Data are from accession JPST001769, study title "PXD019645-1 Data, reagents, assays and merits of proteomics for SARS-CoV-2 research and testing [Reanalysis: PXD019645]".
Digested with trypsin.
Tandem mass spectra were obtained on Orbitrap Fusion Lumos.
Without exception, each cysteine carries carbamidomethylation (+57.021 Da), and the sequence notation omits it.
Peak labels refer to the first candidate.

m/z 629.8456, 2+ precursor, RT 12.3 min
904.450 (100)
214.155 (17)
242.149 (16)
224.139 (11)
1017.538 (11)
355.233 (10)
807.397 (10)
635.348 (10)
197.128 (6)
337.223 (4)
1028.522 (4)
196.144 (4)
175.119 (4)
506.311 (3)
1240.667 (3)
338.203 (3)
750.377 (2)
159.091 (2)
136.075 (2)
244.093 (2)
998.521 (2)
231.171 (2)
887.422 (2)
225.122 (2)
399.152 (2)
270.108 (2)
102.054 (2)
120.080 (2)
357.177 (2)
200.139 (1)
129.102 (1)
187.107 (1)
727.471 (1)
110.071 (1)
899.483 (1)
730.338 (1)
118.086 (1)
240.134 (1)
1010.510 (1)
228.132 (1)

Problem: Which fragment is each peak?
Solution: 175.12 y1 +R; 506.31 y4 +FAL; 635.35 y5 +E; 750.38 y6 +D; 807.40 y7 +G; 904.45 y8 +P; 1017.54 y9 +I; 242.15 b2 +QL; 355.23 b3 +I; 887.42 y8-NH3; 224.14 b2-H2O; 225.12 b2-NH3; 337.22 b3-H2O; 338.20 b3-NH3; 214.16 a2; 270.11 int. PGD; 399.15 int. PGDE; 102.05 imm(E); 120.08 imm(F)

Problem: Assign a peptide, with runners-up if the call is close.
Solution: QLIPGDEFALR (firm)

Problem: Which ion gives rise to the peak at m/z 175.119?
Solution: mz=175.119; ion=y1; description=the last residue (R), charge 1+